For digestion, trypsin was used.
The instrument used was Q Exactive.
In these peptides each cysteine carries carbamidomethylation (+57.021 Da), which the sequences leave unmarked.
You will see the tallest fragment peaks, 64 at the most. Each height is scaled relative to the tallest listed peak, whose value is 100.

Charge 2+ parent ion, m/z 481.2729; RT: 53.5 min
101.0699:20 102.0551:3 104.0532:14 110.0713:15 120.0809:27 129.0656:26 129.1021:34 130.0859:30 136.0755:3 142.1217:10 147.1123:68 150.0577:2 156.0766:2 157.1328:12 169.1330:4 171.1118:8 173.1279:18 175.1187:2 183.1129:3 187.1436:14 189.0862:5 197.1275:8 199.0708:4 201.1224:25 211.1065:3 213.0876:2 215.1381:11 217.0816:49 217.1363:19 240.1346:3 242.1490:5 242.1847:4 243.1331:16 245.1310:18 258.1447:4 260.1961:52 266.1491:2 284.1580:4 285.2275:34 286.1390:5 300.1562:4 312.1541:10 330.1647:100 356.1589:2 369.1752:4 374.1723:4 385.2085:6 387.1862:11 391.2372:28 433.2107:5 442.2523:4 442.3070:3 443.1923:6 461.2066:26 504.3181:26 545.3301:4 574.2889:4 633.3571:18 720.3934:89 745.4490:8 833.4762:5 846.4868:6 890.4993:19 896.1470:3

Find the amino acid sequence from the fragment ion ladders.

With m/z 481.2729 and charge 2+, the precursor has a neutral mass of 960.531 Da.

From the C-terminus, the y series, with water plus one proton (19.018) as its origin:
y1 147.1123: +128.0945 = K
y2 260.1961: +113.0838 = L/I
y3 391.2372: +131.0411 = M
y4 504.3181: +113.0809 = L/I
y5 633.3571: +129.0390 = E
y6 720.3934: +87.0363 = S
y7 833.4762: +113.0828 = L/I
y8 890.4993: +57.0231 = G
Subtract the last y ion from the whole peptide (MH+): 71.04 = A

b-ion series, N-terminus onward, starting at 1.007 (a proton):
b? 129.0656: +128.0583 = possibly Q, or A + G
b? 242.1490: +113.0834 = L/I

Peptide match AGLSELMIK; calc. mass 960.531 Da. The ladders do not distinguish L from I.

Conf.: 99%
Identified fragments:
101.0699	a_2
102.0551	immonium E
104.0532	immonium M
129.0656	b_2
129.1021	y_1-H2O
130.0859	y_1-NH3
147.1123	y_1
171.1118	int(GL)
173.1279	int(LS-CO)
183.1129	int(LS-H2O)
189.0862	int(SE-CO)
199.0708	int(SE-H2O)
201.1224	int(LS)
215.1381	int(EL-CO)
217.0816	int(SE)
217.1363	int(LM-CO)
240.1346	int(GLS-H2O)
242.1490	b_3
242.1847	y_2-H2O
243.1331	int(EL)
245.1310	int(LM)
258.1447	int(GLS)
260.1961	y_2
312.1541	int(LSE-H2O)
330.1647	int(LSE)
374.1723	int(ELM)
387.1862	int(GLSE)
391.2372	y_3
461.2066	int(SELM)
504.3181	y_4
633.3571	y_5
720.3934	y_6
833.4762	y_7
890.4993	y_8